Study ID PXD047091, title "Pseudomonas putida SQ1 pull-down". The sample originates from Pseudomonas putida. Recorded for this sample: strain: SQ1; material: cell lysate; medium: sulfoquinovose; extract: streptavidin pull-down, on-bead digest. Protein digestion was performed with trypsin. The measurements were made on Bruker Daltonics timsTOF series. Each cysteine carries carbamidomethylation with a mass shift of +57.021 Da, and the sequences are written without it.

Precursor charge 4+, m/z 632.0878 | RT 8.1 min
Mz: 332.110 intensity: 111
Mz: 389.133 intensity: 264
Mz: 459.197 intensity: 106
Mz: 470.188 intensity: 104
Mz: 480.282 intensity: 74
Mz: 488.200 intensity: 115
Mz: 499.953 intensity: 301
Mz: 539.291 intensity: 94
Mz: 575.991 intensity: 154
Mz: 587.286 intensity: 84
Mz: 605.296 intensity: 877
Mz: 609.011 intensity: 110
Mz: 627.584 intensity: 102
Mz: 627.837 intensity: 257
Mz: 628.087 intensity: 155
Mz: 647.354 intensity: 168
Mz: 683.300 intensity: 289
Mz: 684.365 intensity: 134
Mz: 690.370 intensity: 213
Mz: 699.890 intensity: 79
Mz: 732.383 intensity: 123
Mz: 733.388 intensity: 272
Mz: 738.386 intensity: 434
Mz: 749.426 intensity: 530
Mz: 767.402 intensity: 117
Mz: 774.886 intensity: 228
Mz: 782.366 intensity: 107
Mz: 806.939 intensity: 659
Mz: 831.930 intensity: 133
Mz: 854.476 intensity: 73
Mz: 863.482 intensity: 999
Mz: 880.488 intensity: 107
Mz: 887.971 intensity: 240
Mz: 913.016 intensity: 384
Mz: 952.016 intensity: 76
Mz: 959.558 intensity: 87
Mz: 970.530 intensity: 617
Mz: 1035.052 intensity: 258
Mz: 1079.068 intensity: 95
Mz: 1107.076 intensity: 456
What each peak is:
| m/z | ion |
|---|---|
| 332.11 | int. SED |
| 389.13 | int. GSED |
| 480.28 | y8²⁺ |
| 499.95 | y13³⁺ |
| 575.99 | y15³⁺ |
| 587.29 | y5-H2O |
| 605.30 | y5 |
| 609.01 | y16³⁺ |
| 627.58 | p-H2O⁴⁺ |
| 627.84 | p-H2O⁴⁺ iso1 |
| 628.09 | p-H2O⁴⁺ iso2 |
| 647.35 | y17³⁺ |
| 683.30 | b7-H2O |
| 690.37 | y18³⁺ |
| 699.89 | y12²⁺ |
| 733.39 | y6 |
| 738.39 | y20³⁺ |
| 749.43 | y13²⁺ |
| 774.89 | b15-H2O²⁺ |
| 782.37 | b8-H2O |
| 806.94 | y14²⁺ |
| 854.48 | y15-H2O²⁺ |
| 863.48 | y15²⁺ |
| 887.97 | b17-H2O²⁺ |
| 913.02 | y16²⁺ |
| 952.02 | b18-H2O²⁺ |
| 959.56 | y8 |
| 970.53 | y17²⁺ |
| 1035.05 | y18²⁺ |
| 1107.08 | y20²⁺ |
Best hit: QAIGSEDVIDVRPADLLKPEMTK
Chance of being right: 0.99
Alternatives: none in contention
Chemical formula: C109H185N29O37S | Precursor mass error: +0.6 ppm | Protein's organism: Pseudomonas putida | Precursor neutral mass: 2524.322 Da | Residues whose order the peaks leave open: Q1-I3, G4-S5, R12-D15, P19-K23